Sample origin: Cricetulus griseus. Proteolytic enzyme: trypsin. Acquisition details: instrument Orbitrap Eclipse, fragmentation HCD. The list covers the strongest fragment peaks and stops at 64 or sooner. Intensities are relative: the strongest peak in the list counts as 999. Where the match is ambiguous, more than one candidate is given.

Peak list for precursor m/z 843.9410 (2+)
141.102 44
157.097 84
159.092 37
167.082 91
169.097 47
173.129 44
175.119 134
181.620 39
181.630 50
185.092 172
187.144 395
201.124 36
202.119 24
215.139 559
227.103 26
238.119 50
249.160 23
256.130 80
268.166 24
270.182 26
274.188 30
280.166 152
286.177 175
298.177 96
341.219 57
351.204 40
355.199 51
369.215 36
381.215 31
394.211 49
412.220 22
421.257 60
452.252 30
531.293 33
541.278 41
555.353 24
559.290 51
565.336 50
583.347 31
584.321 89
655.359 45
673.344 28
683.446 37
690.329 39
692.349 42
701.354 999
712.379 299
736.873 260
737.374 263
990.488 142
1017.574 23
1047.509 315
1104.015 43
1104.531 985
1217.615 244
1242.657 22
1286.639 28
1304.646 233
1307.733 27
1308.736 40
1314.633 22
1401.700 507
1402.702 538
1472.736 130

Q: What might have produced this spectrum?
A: TLAPSLGGFMGAYFVR
Confidence in the match: confident

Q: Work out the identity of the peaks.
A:
| m/z | ion |
|---|---|
| 141.102 | AP-CO internal |
| 157.097 | PS-CO internal |
| 167.082 | PS-H2O internal |
| 169.097 | AP internal |
| 173.129 | SL-CO internal |
| 175.119 | y1 |
| 185.092 | PS internal |
| 187.144 | a2 |
| 201.124 | SL internal |
| 215.139 | b2 |
| 238.119 | APS-H2O internal |
| 256.130 | APS internal |
| 268.166 | b3-H2O |
| 274.188 | y2 |
| 280.166 | PSL-H2O internal |
| 286.177 | b3 |
| 298.177 | PSL internal |
| 355.199 | PSLG internal |
| 369.215 | LAPS internal |
| 412.220 | PSLGG internal |
| 421.257 | y3 |
| 452.252 | b5-H2O |
| 555.353 | a6 |
| 559.290 | PSLGGF internal |
| 565.336 | b6-H2O |
| 583.347 | b6 |
| 584.321 | y4 |
| 655.359 | y5 |
| 692.349 | y13-H2O++ |
| 701.354 | y13++ |
| 712.379 | y6 |
| 736.873 | y14++ |
| 737.374 | y14++ iso1 |
| 990.488 | y8 |
| 1047.509 | y9 |
| 1104.531 | y10 |
| 1217.615 | y11 |
| 1286.639 | y12-H2O |
| 1304.646 | y12 |
| 1401.700 | y13 |
| 1402.702 | y13 iso1 |
| 1472.736 | y14 |